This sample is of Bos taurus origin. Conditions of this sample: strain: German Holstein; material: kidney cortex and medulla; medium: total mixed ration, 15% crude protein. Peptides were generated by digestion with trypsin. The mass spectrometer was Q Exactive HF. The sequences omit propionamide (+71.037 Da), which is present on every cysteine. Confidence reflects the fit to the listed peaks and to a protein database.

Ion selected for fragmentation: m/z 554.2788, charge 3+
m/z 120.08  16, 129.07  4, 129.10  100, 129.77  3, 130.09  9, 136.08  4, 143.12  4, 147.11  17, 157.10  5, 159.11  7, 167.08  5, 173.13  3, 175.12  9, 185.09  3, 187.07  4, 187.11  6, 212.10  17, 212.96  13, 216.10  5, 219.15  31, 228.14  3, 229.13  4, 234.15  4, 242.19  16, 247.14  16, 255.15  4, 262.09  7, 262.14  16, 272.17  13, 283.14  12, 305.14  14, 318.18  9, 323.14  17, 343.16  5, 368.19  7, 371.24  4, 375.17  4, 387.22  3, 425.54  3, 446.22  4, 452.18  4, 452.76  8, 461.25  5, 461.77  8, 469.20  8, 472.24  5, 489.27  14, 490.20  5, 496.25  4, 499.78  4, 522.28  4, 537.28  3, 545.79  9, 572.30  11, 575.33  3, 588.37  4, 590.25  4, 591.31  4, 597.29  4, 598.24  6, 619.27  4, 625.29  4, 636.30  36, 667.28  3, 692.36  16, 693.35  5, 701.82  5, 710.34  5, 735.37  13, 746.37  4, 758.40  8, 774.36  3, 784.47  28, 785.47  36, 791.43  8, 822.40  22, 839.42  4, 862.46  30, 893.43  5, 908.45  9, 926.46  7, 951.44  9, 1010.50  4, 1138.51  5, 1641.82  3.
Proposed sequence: IKPNAGEESVM[Oxidation]NLDK (prob. 0.99)
Modifications: oxidation on M11; Chemical formula: C69H117N19O26S; Theoretical neutral mass: 1659.8138 Da; From protein: Succinate dehydrogenase [ubiquinone] flavoprotein subunit, mitochondrial (SDHA, P31039); Position in protein: 485-499; Species: Bos taurus; Precursor neutral mass: 1659.815 Da; Cleavage: one end was not made by the enzyme
Peak labels: 129.10 is y1-H2O, 130.09 is y1-NH3, 147.11 is y1, 242.19 is b2, 262.14 is y2, 283.14 is int(PNA), 368.19 is y6++, 375.17 is int(M[Oxidation]NL), 469.20 is int(PNAGE), 472.24 is y4-NH3, 489.27 is y4, 490.20 is int(M[Oxidation]NLD), 572.30 is y5-CH4SO, 619.27 is y5-NH3, 636.30 is y5, 693.35 is b7-NH3, 701.82 is y13-NH3++, 735.37 is y6, 758.40 is y7-CH4SO, 822.40 is y7, 839.42 is b8, 908.45 is b9-H2O, 926.46 is b9, 951.44 is y8